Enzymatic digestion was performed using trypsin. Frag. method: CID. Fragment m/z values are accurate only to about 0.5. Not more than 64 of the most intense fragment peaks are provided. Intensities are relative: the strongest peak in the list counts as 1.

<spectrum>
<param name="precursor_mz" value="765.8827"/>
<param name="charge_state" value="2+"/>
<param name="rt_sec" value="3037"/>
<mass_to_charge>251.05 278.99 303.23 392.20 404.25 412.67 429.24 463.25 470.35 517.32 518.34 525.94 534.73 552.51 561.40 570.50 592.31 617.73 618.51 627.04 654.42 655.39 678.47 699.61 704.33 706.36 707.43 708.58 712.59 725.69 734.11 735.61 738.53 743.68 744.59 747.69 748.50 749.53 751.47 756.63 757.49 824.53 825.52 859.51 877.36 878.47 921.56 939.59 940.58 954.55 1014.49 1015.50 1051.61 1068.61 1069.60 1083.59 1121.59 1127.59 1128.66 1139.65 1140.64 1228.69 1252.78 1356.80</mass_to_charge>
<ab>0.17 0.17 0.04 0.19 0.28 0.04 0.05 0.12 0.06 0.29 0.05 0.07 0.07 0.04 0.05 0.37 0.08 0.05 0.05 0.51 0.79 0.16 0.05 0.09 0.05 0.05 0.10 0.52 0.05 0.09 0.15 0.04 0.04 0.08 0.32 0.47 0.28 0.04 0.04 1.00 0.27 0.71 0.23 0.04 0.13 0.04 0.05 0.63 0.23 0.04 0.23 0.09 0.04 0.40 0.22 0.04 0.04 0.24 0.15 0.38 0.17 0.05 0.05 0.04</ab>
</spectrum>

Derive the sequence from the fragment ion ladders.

Taking the precursor at m/z 765.8827 with its charge of 2+, we get a neutral mass of 1529.751 Da.

y ladder, read from the C-terminal end, beginning with water plus a proton (19.018):
y2 303.23: +284.21 = maybe F + H, or H + M(+15.99), or K/Q + R; order not shown
y3 404.25: +101.02 = T
y4 517.32: +113.07 = L/I
y5 654.42: +137.10 = H
y7 824.53: +170.11 = maybe A + V, or G + L/I; order not shown
y8 939.59: +115.06 = D
y9 1068.61: +129.02 = E
y10 1139.65: +71.04 = A
y11 1252.78: +113.13 = L/I
Remainder from the last y ion to MH+: 277.98 = maybe D + Y, or F + M, or M + M(+15.99); order not shown

b ladder as read from the N-terminus, with a proton (1.007) as the base:
b2 278.99: +277.98 = maybe D + Y, or F + M, or M + M(+15.99); order not shown
b3 392.20: +113.21 = L/I
b4 463.25: +71.05 = A
b5 592.31: +129.06 = E
b6 707.43: +115.12 = D
b8 877.36: +169.93 = maybe A + V, or G + L/I; order not shown
b9 1014.49: +137.13 = H
b10 1127.59: +113.10 = L/I
b11 1228.69: +101.10 = T
b12 1356.80: +128.11 = K/Q
MH+ - H2O - last b ion: 155.95 = R

Putting the steps together: {277.98}LAED{169.93}HLT(K/Q)R. This is not a full sequence. Each L may be isoleucine.

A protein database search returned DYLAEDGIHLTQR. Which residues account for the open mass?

Gap 277.98 -> DY (278.090)
Gap 169.93 -> GI (170.106)
Peptide mass: 1529.747 Da (calculated).

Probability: 99%
Interpreted peaks:
251.05  a(2)
278.99  b(2)
303.23  y(2)
392.20  b(3)
404.25  y(3)
463.25  b(4)
470.35  y(8)²⁺
517.32  y(4)
518.34  y(4)+i
534.73  y(9)²⁺
561.40  y(10)-H2O²⁺
570.50  y(10)²⁺
592.31  b(5)
627.04  y(11)²⁺
654.42  y(5)
655.39  y(5)+i
699.61  y(12)-H2O²⁺
707.43  b(6)
708.58  y(12)²⁺
756.63  prec-H2O²⁺
824.53  y(7)
825.52  y(7)+i
859.51  b(8)-H2O
877.36  b(8)
878.47  b(8)+i
921.56  y(8)-H2O
939.59  y(8)
940.58  y(8)+i
1014.49  b(9)
1015.50  b(9)+i
1051.61  y(9)-NH3
1068.61  y(9)
1069.60  y(9)+i
1121.59  y(10)-H2O
1127.59  b(10)
1128.66  b(10)+i
1139.65  y(10)
1140.64  y(10)+i
1228.69  b(11)
1252.78  y(11)
1356.80  b(12)